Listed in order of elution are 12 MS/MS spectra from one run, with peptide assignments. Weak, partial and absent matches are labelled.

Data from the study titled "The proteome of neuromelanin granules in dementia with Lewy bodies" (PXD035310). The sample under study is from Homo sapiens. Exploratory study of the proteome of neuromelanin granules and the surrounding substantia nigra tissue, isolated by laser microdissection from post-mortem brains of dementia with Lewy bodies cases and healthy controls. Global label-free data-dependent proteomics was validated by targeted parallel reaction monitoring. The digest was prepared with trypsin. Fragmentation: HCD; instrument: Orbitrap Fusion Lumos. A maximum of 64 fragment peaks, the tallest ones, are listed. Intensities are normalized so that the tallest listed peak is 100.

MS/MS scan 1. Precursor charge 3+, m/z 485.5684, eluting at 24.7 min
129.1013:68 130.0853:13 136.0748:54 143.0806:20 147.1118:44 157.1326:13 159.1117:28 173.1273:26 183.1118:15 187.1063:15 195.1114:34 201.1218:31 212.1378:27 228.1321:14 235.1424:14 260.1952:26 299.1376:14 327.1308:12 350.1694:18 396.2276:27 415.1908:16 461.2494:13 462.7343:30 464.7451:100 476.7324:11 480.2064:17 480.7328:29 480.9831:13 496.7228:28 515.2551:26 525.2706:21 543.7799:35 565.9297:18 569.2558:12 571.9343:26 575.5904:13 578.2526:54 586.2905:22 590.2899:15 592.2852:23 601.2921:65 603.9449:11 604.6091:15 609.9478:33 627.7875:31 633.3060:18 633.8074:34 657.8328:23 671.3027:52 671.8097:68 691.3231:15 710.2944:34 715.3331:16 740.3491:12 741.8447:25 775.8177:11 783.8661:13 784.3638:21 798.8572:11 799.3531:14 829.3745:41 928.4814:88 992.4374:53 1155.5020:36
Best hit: ISVYYNEASSH(cam)K - fair, 70%; or anything else - speculative, 30%
Observed mass: 1453.683 Da
Annotated peaks: 129.1013 [y1-H2O]; 130.0853 [y1-NH3]; 136.0748 [imm Y]; 147.1118 [y1]; 173.1273 [a2]; 183.1118 [b2-H2O]; 201.1218 [b2]; 350.1694 [int SVY]; 415.1908 [y7^2]; 496.7228 [y8^2]; 515.2551 [y4]; 578.2526 [y9^2]; 586.2905 [y5]; 627.7875 [y10^2]; 671.3027 [y11^2]; 671.8097 [y11^2 isotope]; 715.3331 [y6]; 740.3491 [b6]; 829.3745 [y7]; 992.4374 [y8]; 1155.5020 [y9]

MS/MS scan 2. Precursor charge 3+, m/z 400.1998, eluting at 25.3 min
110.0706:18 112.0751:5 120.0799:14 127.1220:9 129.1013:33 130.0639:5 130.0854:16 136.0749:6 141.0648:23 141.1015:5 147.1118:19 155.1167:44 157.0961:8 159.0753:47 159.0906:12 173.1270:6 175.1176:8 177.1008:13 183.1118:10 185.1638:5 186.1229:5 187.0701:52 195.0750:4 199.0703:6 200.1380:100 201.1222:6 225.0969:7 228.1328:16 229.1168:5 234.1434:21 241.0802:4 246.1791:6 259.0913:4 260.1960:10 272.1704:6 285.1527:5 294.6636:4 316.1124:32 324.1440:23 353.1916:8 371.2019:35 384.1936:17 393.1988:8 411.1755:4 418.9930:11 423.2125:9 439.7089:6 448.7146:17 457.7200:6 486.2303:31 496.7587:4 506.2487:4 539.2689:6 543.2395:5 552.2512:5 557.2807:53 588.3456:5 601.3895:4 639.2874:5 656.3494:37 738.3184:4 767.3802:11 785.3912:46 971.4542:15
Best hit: (cam)-AVGEEVWHSK - fair, 70%; or anything else - speculative, 30%
Observed mass: 1197.578 Da
Annotated peaks: 110.0706 [imm H]; 129.1013 [y1-H2O]; 130.0854 [y1-NH3]; 147.1118 [y1]; 157.0961 [int VG]; 159.0753 [int GE-CO]; 159.0906 [imm W]; 177.1008 [y3-H2O^2]; 187.0701 [int GE]; 200.1380 [a2]; 201.1222 [int EV-CO]; 225.0969 [int HS]; 228.1328 [b2]; 229.1168 [int EV]; 234.1434 [y2]; 241.0802 [int EE-H2O]; 259.0913 [int EE]; 285.1527 [b3]; 316.1124 [int GEE]; 324.1440 [int WH]; 353.1916 [y3-H2O]; 371.2019 [y3]; 384.1936 [y6-H2O^2]; 393.1988 [y6^2]; 411.1755 [int WHS]; 423.2125 [int VWH]; 448.7146 [y7-H2O^2]; 457.7200 [y7^2]; 486.2303 [y8^2]; 539.2689 [y4-H2O]; 543.2395 [b5]; 552.2512 [int EVWH]; 557.2807 [y4]; 656.3494 [y5]; 767.3802 [y6-H2O]; 785.3912 [y6]; 971.4542 [y8]

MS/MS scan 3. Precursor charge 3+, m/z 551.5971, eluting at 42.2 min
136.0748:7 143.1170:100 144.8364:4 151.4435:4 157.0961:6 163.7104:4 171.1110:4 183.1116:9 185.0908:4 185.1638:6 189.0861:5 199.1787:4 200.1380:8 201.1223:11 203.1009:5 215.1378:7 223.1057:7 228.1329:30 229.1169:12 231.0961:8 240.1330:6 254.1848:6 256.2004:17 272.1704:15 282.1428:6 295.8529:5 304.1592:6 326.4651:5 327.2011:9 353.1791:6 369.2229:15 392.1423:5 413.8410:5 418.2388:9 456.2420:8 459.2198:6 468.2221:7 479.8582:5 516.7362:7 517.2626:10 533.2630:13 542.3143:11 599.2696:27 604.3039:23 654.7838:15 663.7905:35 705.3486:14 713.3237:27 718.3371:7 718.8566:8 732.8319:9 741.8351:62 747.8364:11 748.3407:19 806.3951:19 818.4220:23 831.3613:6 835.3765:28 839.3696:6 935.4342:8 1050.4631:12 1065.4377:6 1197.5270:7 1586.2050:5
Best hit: (cam)-LGVEFDETTADDRK - good, 85%; or anything else - speculative, 15%
Molecular formula: C69H109N19O28 | Observed mass: 1651.769 Da
Annotated peaks: 143.1170 [a1]; 157.0961 [int GV]; 171.1110 [b1]; 185.0908 [int TT-H2O]; 200.1380 [a2]; 201.1223 [int VE-CO]; 203.1009 [int TT]; 228.1329 [b2]; 229.1169 [int VE]; 231.0961 [int ET]; 327.2011 [b3]; 353.1791 [y6^2]; 392.1423 [int EFD]; 418.2388 [y3]; 456.2420 [b4]; 459.2198 [y8-H2O^2]; 468.2221 [y8^2]; 533.2630 [y4]; 599.2696 [y10^2]; 604.3039 [y5]; 654.7838 [y11-H2O^2]; 663.7905 [y11^2]; 705.3486 [y6]; 713.3237 [y12^2]; 718.3371 [b6]; 732.8319 [y13-H2O^2]; 741.8351 [y13^2]; 806.3951 [y7]; 935.4342 [y8]; 1050.4631 [y9]; 1197.5270 [y10]

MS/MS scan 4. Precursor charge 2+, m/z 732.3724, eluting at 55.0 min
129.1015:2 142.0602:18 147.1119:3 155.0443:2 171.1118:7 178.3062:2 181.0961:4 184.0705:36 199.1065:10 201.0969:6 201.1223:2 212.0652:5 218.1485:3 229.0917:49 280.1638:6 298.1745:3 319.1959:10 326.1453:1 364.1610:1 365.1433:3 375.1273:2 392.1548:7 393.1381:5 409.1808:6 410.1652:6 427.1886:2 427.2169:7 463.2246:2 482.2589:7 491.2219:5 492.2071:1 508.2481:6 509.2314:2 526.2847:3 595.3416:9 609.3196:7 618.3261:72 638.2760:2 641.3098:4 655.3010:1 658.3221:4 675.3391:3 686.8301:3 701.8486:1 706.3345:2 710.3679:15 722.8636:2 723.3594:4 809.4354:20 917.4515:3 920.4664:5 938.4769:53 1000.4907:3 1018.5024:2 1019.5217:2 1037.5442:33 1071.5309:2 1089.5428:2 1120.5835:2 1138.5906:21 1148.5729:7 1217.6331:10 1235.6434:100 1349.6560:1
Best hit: (cam)-GNPTVEVDLYTAK - tentative, 45%; or anything else - tentative, 55%
Observed mass: 1462.730 Da
Annotated peaks: 129.1015 [y1-H2O]; 147.1119 [y1]; 171.1118 [int PT-CO]; 181.0961 [int PT-H2O]; 199.1065 [int PT]; 201.0969 [a2]; 201.1223 [y2-NH3]; 212.0652 [b2-NH3]; 218.1485 [y2]; 229.0917 [b2]; 280.1638 [int PTV-H2O]; 298.1745 [int PTV]; 319.1959 [y3]; 326.1453 [b3]; 409.1808 [b4-H2O]; 410.1652 [b4-NH3]; 427.1886 [b4]; 427.2169 [int PTVE]; 482.2589 [y4]; 508.2481 [b5-H2O]; 509.2314 [b5-NH3]; 526.2847 [int PTVEV]; 595.3416 [y5]; 609.3196 [y11-H2O^2]; 618.3261 [y11^2]; 638.2760 [b6-NH3]; 641.3098 [int PTVEVD]; 655.3010 [b6]; 710.3679 [y6]; 723.3594 [prec-H2O^2]; 809.4354 [y7]; 920.4664 [y8-H2O]; 938.4769 [y8]; 1037.5442 [y9]; 1120.5835 [y10-H2O]; 1138.5906 [y10]; 1217.6331 [y11-H2O]; 1235.6434 [y11]

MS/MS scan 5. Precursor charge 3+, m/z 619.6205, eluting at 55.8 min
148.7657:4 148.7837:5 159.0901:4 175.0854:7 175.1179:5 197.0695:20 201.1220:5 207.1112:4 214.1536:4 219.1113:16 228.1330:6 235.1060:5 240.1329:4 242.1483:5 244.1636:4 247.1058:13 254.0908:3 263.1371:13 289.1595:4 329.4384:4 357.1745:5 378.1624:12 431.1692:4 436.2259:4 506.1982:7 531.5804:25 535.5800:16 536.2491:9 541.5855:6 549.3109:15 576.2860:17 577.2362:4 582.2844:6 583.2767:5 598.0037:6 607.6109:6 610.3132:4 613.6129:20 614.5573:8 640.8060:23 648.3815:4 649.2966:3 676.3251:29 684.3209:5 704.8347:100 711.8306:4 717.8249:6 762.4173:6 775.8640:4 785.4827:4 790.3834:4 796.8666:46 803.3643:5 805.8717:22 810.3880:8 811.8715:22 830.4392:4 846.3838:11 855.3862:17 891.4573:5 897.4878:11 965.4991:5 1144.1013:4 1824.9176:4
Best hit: unidentified
Observed mass: 1855.840 Da

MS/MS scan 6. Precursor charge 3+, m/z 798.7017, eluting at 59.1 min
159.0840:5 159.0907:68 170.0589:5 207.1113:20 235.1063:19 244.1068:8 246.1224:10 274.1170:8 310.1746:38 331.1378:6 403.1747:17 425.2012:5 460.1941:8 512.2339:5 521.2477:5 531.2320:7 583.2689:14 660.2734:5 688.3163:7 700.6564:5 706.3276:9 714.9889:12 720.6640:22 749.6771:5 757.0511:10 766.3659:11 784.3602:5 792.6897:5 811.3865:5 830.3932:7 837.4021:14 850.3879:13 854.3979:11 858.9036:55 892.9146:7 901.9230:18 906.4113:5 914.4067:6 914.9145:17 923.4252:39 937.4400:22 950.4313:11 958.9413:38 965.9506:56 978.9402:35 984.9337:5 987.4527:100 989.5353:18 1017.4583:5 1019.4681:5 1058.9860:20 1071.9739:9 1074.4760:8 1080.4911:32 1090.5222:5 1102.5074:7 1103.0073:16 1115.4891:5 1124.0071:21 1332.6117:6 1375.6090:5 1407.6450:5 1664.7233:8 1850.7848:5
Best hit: FSWGAEGQRPGFGYGGR(cit)ASDYK - good, 85%; or anything else - speculative, 15%
Molecular formula: C108H148N30O33 | Observed mass: 2393.083 Da
Annotated peaks: 159.0907 [imm W]; 207.1113 [a2]; 235.1063 [b2]; 244.1068 [int WG]; 246.1224 [int SW-CO]; 274.1170 [int SW]; 310.1746 [y2]; 331.1378 [int SWG]; 403.1747 [b3-H2O]; 425.2012 [y3]; 460.1941 [b4-H2O]; 512.2339 [y4]; 531.2320 [b5-H2O]; 583.2689 [y5]; 660.2734 [b6-H2O]; 688.3163 [y13^2]; 720.6640 [y20^3]; 749.6771 [y21^3]; 766.3659 [y14^2]; 792.6897 [prec-H2O^3]; 830.3932 [y15^2]; 850.3879 [y16-NH3^2]; 854.3979 [y8]; 858.9036 [y16^2]; 906.4113 [b17^2]; 914.9145 [y17-NH3^2]; 923.4252 [y17^2]; 950.4313 [y18-NH3^2]; 958.9413 [y18^2]; 978.9402 [y19-NH3^2]; 987.4527 [y19^2]; 1017.4583 [y9]; 1019.4681 [b9]; 1071.9739 [y20-NH3^2]; 1074.4760 [y10]; 1080.4911 [y20^2]; 1115.4891 [b21-H2O^2]; 1124.0071 [y21^2]; 1375.6090 [y13]

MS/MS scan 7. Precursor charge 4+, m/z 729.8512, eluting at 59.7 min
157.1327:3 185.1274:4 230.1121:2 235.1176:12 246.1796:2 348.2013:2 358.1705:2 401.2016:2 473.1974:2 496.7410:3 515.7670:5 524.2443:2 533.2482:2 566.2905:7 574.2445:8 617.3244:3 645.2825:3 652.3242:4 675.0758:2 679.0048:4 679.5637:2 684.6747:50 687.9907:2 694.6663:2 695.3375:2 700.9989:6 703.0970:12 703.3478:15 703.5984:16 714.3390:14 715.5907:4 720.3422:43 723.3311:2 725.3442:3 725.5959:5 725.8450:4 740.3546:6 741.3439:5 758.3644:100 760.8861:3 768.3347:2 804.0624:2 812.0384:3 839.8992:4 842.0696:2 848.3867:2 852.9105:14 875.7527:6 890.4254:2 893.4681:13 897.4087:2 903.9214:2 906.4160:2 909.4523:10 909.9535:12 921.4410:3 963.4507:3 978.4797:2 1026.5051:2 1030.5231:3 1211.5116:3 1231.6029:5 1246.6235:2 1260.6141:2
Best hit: unidentified
Observed mass: 2915.376 Da

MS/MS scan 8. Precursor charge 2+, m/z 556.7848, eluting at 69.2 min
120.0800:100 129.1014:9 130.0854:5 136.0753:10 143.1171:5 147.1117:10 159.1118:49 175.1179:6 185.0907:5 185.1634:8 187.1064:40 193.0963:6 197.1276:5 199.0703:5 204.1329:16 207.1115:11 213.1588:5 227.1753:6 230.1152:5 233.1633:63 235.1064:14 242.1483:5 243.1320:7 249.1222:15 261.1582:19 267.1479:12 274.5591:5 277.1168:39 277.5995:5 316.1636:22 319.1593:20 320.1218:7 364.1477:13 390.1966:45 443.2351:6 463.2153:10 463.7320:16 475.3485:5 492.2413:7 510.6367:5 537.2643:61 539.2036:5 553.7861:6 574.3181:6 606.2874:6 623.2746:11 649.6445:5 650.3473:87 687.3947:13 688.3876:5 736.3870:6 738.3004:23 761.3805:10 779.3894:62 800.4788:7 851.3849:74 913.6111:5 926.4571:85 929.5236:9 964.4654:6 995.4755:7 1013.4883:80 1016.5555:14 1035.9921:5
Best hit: VSFELFAD(cam)K - fair, 75%; or anything else - speculative, 25%
Observed mass: 1111.555 Da
Annotated peaks: 120.0800 [imm F]; 129.1014 [y1-H2O]; 130.0854 [y1-NH3]; 147.1117 [y1]; 159.1118 [a2]; 187.1064 [b2]; 207.1115 [int SF-CO]; 233.1633 [int LF-CO]; 235.1064 [int SF]; 243.1320 [int EL]; 249.1222 [int FE-CO]; 261.1582 [int LF]; 277.1168 [int FE]; 316.1636 [b3-H2O]; 319.1593 [y2]; 364.1477 [int SFE]; 390.1966 [y3]; 463.2153 [b4]; 463.7320 [y7^2]; 537.2643 [y4]; 650.3473 [y5]; 761.3805 [y6-H2O]; 779.3894 [y6]; 926.4571 [y7]; 995.4755 [y8-H2O]; 1013.4883 [y8]

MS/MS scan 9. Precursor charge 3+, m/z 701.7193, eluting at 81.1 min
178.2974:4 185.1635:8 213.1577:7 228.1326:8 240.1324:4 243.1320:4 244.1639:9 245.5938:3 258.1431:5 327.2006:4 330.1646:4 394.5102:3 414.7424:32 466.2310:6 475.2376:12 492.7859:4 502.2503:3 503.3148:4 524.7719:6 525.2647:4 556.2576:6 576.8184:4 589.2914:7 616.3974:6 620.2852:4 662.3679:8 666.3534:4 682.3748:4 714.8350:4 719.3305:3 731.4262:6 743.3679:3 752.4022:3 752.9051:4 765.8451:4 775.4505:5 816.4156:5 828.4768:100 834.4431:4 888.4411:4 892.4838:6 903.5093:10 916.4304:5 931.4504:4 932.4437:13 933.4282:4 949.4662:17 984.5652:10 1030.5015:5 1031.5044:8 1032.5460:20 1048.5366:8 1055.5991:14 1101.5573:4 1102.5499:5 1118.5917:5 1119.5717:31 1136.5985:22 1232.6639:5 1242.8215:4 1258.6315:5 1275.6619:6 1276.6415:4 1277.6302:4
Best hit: QQVHVELDVAK(fo)PDLTAALK - tentative, 40%; or anything else - tentative, 60%
Observed mass: 2102.136 Da
Annotated peaks: 228.1326 [int QV]; 243.1320 [int EL]; 327.2006 [int VAK(fo)]; 330.1646 [int DLT]; 414.7424 [y8^2]; 466.2310 [b8-H2O^2]; 475.2376 [b8^2]; 492.7859 [y9^2]; 503.3148 [y5]; 524.7719 [b9^2]; 616.3974 [y6]; 731.4262 [y7]; 828.4768 [y8]; 834.4431 [b7]; 931.4504 [b8-H2O]; 932.4437 [b8-NH3]; 949.4662 [b8]; 984.5652 [y9]; 1031.5044 [b9-NH3]; 1048.5366 [b9]; 1055.5991 [y10]; 1101.5573 [b10-H2O]; 1102.5499 [b10-NH3]; 1119.5717 [b10]; 1258.6315 [b11-NH3]; 1275.6619 [b11]

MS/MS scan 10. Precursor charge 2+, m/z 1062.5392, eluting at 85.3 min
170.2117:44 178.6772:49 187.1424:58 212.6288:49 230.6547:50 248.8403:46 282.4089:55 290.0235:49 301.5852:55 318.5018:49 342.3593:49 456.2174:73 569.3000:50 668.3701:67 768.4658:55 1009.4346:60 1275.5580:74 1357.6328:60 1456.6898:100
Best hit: (cam)-GAQAAIVVYDITNQETFAR - speculative, 30%; or anything else - fair, 70%
Observed mass: 2123.064 Da
Annotated peaks: 456.2174 [b5]; 569.3000 [b6]; 668.3701 [b7]; 1357.6328 [y11]; 1456.6898 [y12]

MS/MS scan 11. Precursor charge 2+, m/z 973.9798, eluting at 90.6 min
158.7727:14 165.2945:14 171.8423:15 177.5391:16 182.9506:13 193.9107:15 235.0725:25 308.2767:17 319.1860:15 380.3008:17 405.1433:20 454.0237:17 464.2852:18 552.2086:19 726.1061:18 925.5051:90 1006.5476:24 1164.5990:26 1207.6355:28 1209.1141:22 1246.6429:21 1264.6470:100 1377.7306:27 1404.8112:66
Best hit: M(ox)SSTFIGNSTAIQE(cam)LFK - speculative, 15%; or M(ox)SSTFIGNSTAIQELFK(cam) - speculative, 10%; or anything else - fair, 75%
Observed mass: 1945.945 Da
Annotated peaks, assuming the first: 235.0725 [b2]; 405.1433 [b4-H2O]; 552.2086 [b5-H2O]; 1006.5476 [y8]; 1207.6355 [y10]; 1246.6429 [y11-H2O]; 1264.6470 [y11]; 1377.7306 [y12]

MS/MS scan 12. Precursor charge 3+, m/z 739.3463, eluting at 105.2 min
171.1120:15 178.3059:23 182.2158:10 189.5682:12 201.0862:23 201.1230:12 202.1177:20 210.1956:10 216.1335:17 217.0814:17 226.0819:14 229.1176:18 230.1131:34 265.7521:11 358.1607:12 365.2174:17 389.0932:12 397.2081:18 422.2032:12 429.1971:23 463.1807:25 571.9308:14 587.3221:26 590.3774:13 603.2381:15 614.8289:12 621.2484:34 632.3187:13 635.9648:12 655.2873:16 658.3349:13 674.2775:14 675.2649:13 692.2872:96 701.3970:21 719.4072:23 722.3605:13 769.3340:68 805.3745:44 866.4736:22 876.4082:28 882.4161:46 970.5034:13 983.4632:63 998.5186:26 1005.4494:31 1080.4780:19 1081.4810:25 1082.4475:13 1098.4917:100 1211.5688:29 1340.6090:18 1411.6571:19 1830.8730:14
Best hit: (cam)-TAFDEAIAELDTLNEESYK - fair, 65%; or anything else - speculative, 35%
Observed mass: 2215.017 Da
Annotated peaks: 201.0862 [int EA]; 201.1230 [int LD-CO]; 202.1177 [a2]; 217.0814 [int DT]; 229.1176 [int LD]; 230.1131 [b2]; 358.1607 [int ELD]; 397.2081 [y3]; 429.1971 [int DEAI]; 463.1807 [int AFDE]; 603.2381 [b5-H2O]; 621.2484 [b5]; 655.2873 [y5]; 674.2775 [b6-H2O]; 692.2872 [b6]; 769.3340 [y6]; 805.3745 [b7]; 876.4082 [b8]; 882.4161 [y7]; 983.4632 [y8]; 1005.4494 [b9]; 1080.4780 [y9-H2O]; 1081.4810 [y9-H2O isotope]; 1098.4917 [y9]; 1211.5688 [y10]; 1340.6090 [y11]; 1411.6571 [y12]